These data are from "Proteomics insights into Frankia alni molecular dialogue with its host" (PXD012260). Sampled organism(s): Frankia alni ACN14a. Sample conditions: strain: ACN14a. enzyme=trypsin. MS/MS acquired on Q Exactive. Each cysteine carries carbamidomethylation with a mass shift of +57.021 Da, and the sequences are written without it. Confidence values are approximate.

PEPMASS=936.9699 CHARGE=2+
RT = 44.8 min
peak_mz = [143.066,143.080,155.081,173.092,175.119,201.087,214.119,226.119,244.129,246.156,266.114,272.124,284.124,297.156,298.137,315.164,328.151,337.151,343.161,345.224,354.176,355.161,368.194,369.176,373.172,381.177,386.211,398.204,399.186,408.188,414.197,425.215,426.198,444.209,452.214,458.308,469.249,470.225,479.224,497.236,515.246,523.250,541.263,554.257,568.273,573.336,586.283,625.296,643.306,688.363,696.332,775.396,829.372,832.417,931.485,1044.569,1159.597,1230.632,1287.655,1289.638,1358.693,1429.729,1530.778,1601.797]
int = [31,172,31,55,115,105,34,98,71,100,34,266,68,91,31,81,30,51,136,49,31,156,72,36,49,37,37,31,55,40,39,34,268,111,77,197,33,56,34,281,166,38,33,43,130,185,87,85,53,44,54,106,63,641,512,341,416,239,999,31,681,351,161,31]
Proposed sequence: AAEATAAGADIVGSDDLVAR (99%)
Formula: C77H129N23O31
Theoretical neutral mass: 1871.9225 Da
Error: +1.5 ppm
Cleavages seen: 18 of 19
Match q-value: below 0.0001
Protein match: Large ribosomal subunit protein uL1 (rplA, Q0RRT5)
Species: Frankia alni
Observed mass: 1871.925 Da
What each peak is:
  143.080 b2+
  155.081 int. AT-H2O
  173.092 int. AT
  175.119 y1+
  201.087 int. AE
  244.129 a3+
  246.156 y2+
  272.124 b3+
  315.164 a4+
  343.161 b4+
  345.224 y3+
  373.172 int. AEAT
  426.198 b5-H2O+
  444.209 b5+
  458.308 y4+
  497.236 b6-H2O+
  515.246 b6+
  568.273 b7-H2O+
  573.336 y5+
  586.283 b7+
  625.296 b8-H2O+
  643.306 b8+
  688.363 y6+
  696.332 b9-H2O+
  775.396 y7+
  829.372 b10+
  832.417 y8+
  931.485 y9+
  1044.569 y10+
  1159.597 y11+
  1230.632 y12+
  1287.655 y13+
  1358.693 y14+
  1429.729 y15+
  1530.778 y16+